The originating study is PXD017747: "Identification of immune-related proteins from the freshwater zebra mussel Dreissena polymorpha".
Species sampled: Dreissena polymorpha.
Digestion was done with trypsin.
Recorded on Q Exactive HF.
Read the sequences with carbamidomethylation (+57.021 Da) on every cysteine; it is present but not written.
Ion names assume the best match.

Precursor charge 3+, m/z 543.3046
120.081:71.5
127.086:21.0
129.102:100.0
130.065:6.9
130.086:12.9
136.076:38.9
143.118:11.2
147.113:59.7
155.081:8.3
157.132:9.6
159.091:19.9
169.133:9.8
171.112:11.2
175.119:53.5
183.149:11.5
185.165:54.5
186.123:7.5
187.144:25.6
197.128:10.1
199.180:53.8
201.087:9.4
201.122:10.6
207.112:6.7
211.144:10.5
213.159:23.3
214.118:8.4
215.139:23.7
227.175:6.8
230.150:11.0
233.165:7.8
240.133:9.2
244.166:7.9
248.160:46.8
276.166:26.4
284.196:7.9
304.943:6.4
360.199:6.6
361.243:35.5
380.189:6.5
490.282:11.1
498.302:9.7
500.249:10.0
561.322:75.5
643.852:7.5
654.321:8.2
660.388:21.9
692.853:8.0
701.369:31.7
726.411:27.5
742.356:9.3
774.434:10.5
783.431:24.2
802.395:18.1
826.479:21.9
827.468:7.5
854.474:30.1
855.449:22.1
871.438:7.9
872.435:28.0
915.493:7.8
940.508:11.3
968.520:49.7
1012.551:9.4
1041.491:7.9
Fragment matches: y_1 (147.11); y_2 (248.16); y_3 (361.24); y_4 (490.28); y_5 (561.32); y_6 (660.39); y_7 (774.43); y_12 2+ (643.85); y_13 2+ (701.37); b_2 (227.18); b_4 (498.30); b_6 (726.41); b_7 (783.43); b_8 (854.47); b_9 (968.52); y_1-H2O (129.10); y_1-NH3 (130.09); y_2-H2O (230.15); y_8-H2O (827.47); y_13-NH3 2+ (692.85); a_2 (199.18); a_8 (826.48); VA-CO internal (143.12); VA internal (171.11); NV-CO internal (186.12); LT-CO internal (187.14); LT-H2O internal (197.13); AE internal (201.09); NV internal (214.12); LT internal (215.14)
Peptide call: LLDRLDGANVAELTK 0.99
Modifications: none
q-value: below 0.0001
Source protein: Thioredoxin domain-containing protein (DPMN_067143, A0A9D4BTD9)
Residues: 88-102
Neutral mass: 1626.892 Da